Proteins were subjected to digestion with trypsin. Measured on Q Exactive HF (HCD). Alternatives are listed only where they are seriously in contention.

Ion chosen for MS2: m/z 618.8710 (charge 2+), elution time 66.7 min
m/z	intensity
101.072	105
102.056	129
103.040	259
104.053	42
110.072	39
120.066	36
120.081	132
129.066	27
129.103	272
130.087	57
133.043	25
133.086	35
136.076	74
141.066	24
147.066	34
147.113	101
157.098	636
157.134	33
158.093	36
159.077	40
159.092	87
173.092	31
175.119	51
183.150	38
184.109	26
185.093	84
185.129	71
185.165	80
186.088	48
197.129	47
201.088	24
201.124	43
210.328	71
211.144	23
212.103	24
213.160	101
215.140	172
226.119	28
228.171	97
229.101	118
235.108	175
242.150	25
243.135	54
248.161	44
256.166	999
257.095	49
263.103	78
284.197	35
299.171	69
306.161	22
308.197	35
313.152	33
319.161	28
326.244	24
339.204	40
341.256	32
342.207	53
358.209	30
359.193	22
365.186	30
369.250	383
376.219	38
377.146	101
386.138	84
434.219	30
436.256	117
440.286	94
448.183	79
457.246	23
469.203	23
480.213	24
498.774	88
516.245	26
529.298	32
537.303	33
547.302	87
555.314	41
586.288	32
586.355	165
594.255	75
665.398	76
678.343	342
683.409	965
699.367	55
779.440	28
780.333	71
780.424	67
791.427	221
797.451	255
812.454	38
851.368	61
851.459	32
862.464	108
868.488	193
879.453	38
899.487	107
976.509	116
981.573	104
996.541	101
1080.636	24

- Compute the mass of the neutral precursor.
  M = (m/z − 1.00728) × 2 = 1235.727 Da.

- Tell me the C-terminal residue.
  Lysine, symbol K.

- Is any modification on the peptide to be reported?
  Yes. Present: carbamylation on the N-terminus.

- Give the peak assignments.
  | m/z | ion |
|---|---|
| 147.113 | y(1)+ +K |
| 248.161 | y(2)+ +T |
| 376.219 | y(3)+ +Q |
| 586.355 | y(5)+ +PL |
| 683.409 | y(6)+ +P |
| 342.207 | y(6)++ |
| 797.451 | y(7)+ +N |
| 868.488 | y(8)+ +A |
| 981.573 | y(9)+ +L |
| 1080.636 | y(10)+ +V |
| 157.098 | b(1)+ +[Carbamyl]-L |
| 256.166 | b(2)+ +V |
| 369.250 | b(3)+ +L |
| 440.286 | b(4)+ +A |
| 130.087 | y(1)-NH3+ |
| 358.209 | y(3)-H2O+ |
| 359.193 | y(3)-NH3+ |
| 665.398 | y(6)-H2O+ |
| 779.440 | y(7)-H2O+ |
| 780.424 | y(7)-NH3+ |
| 851.459 | y(8)-NH3+ |
| 537.303 | b(5)-NH3+ |
| 129.103 | a(1)+ |
| 228.171 | a(2)+ |
| 341.256 | a(3)+ |
| 157.134 | internal-LA-CO |
| 158.093 | internal-AN-CO |
| 183.150 | internal-PL-CO |
| 184.109 | internal-NP-CO |
| 185.129 | internal-LA |
| 185.165 | internal-VL-CO |
| 186.088 | internal-AN |
| 211.144 | internal-PL |
| 212.103 | internal-NP |
| 213.160 | internal-VL |
| 242.150 | internal-LQ |
| 284.197 | internal-VLA |
| 299.171 | internal-LAN |
| 308.197 | internal-PPL |
| 339.204 | internal-PLQ |
| 436.256 | internal-PPLQ |
| 101.072 | immonium Q |

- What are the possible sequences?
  {"[Carbamyl]-LVLANPPLQTK": 0.90}

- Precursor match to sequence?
  A theoretical m/z of 618.8692 puts the error at +3.0 ppm.

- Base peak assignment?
  m/z 256.166 represents b(2)+, namely the first 2 residues (LV), charge 1+.

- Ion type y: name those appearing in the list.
  y1, y2, y3, y5, y6, y7, y8, y9 and y10.